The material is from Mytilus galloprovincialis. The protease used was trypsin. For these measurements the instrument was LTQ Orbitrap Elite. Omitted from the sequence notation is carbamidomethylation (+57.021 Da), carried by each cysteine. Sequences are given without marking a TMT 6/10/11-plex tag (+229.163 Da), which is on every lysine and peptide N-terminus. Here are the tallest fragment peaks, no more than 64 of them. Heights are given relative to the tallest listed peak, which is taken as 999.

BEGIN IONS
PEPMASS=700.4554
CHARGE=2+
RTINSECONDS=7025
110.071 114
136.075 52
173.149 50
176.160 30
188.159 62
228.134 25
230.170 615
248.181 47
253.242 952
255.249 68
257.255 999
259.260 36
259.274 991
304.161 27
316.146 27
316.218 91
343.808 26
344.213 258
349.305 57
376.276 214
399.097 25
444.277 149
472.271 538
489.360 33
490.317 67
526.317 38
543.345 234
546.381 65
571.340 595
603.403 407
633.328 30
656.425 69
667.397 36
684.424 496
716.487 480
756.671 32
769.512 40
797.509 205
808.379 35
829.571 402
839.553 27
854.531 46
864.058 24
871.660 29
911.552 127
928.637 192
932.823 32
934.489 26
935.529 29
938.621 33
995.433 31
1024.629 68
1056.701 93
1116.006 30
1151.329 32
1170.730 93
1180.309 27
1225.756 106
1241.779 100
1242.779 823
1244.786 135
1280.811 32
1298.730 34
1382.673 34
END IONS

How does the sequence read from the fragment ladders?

The precursor has m/z 700.4554 and charge 2+, which gives a neutral mass of 1398.896 Da.

y series (read from the C-terminus; start 19.018, water plus a proton):
y1 376.276: +357.258 = K(+229.16)
y2 489.360: +113.084 = L/I
y3 546.381: +57.021 = G
y4 603.403: +57.022 = G
y5 716.487: +113.084 = L/I
y6 829.571: +113.084 = L/I
y7 928.637: +99.066 = V
y8 1056.701: +128.064 = Q
Going from the last y ion to the whole peptide (MH+): 343.20 = N with the terminal +229.16

The b ladder begins at 1.007 (a proton) and is read from the N-terminus:
b1 344.213: +343.206 = N with the terminal +229.16
b2 472.271: +128.058 = Q
b3 571.340: +99.069 = V
b4 684.424: +113.084 = L/I
b5 797.509: +113.085 = L/I
b6 854.531: +57.022 = G
b7 911.552: +57.021 = G
b8 1024.629: +113.077 = L/I
Remainder from the last b ion to MH+ minus water: 357.26 = K(+229.16)

The match is the peptide NQVILGGIK. Its calculated mass is 1398.896 Da. Caveat: nothing in these steps tells L from I.

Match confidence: confident
Peak assignments: 228.134 -> internal QV, 230.170 -> whole tag, 316.218 -> a1, 344.213 -> b1, 376.276 -> y1, 444.277 -> a2, 472.271 -> b2, 489.360 -> y2, 543.345 -> a3, 546.381 -> y3, 571.340 -> b3, 603.403 -> y4, 656.425 -> a4, 667.397 -> b4-17, 684.424 -> b4, 716.487 -> y5, 769.512 -> a5, 797.509 -> b5, 829.571 -> y6, 854.531 -> b6, 911.552 -> b7, 928.637 -> y7, 1024.629 -> b8, 1056.701 -> y8